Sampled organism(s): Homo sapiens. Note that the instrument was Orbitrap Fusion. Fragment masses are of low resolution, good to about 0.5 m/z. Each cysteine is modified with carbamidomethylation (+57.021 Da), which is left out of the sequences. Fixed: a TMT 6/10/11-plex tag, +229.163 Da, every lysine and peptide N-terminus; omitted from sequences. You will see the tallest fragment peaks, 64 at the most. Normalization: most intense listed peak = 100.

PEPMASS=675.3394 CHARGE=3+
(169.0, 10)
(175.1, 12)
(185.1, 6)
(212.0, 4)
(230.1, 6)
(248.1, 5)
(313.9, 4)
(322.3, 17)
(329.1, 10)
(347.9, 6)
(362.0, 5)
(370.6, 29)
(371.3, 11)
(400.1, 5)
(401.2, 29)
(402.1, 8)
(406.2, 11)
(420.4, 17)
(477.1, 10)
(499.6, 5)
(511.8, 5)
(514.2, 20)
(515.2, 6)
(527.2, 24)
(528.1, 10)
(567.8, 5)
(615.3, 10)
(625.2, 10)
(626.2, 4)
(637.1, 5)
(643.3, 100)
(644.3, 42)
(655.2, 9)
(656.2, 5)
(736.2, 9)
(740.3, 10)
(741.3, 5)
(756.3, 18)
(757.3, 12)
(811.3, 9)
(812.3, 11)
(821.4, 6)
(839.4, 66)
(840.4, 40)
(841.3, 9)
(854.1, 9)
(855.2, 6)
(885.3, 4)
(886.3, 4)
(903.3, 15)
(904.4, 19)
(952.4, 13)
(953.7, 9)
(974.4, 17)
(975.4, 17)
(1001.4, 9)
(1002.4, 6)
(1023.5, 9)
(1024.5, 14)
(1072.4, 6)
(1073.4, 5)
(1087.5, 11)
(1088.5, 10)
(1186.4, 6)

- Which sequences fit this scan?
  1. VANEPVLAFTQGS[+79.9663]PER - 98%

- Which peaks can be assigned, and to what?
  - 175.1: y1
- 322.3: b4^2
- 329.1: b1
- 370.6: b5^2
- 400.1: b2
- 401.2: y3
- 402.1: y3+i
- 514.2: b3
- 515.2: b3+i
- 527.2: y5-H3PO4
- 528.1: y5-H3PO4+i
- 615.3: a4
- 625.2: y5
- 655.2: y6-H3PO4
- 656.2: y6-H3PO4+i
- 736.2: y6-NH3
- 740.3: b5
- 741.3: b5+i
- 756.3: y7-H3PO4 or y13^2
- 812.3: b13^2 or b14-H3PO4^2
- 821.4: b6-H2O
- 839.4: b6
- 840.4: b6+i
- 854.1: y7
- 855.2: y7+i
- 903.3: y8-H3PO4
- 952.4: b7
- 974.4: y9-H3PO4
- 1001.4: y8
- 1002.4: y8+i
- 1023.5: b8
- 1072.4: y9
- 1087.5: y10-H3PO4